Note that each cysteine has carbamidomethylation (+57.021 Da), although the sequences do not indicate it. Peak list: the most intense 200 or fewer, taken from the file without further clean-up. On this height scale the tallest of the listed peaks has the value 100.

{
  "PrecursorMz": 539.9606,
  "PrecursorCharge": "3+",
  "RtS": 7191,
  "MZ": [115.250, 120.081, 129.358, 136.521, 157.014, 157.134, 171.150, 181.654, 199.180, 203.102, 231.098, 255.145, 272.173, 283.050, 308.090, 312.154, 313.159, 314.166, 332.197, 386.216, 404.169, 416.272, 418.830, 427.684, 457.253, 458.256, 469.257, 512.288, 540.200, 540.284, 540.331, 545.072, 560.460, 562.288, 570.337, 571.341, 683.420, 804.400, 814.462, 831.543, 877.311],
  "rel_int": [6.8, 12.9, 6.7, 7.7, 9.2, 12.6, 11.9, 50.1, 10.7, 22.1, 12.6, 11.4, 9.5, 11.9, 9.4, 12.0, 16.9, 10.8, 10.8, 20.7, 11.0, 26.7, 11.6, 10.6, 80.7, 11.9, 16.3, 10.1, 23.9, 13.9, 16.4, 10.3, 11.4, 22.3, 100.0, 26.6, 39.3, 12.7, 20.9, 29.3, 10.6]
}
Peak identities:
272.173  y2
386.216  y3
457.253  y4
570.337  y5
683.420  y6
814.462  y7
231.098  b2
562.288  b5
255.145  y2-17
203.102  a2
332.197  internal-FAL
120.081  imm(F)
458.256  y4 iso1
571.341  y5 iso1
Leading candidate: TEFALLEMLIANPR (secure)
Monoisotopic mass: 1616.8596 Da | Precursor mass error: +0.2 ppm | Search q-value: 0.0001 | Neutral mass: 1616.860 Da | Order not shown by the fragments: T1-E2, F3-L5, L6-E7, P13-R14

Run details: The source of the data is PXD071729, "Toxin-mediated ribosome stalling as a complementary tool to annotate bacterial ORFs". The sample analysed here came from Mycobacterium tuberculosis H37Rv. The peptides come from proteins digested with trypsin. Data were collected on Orbitrap Eclipse.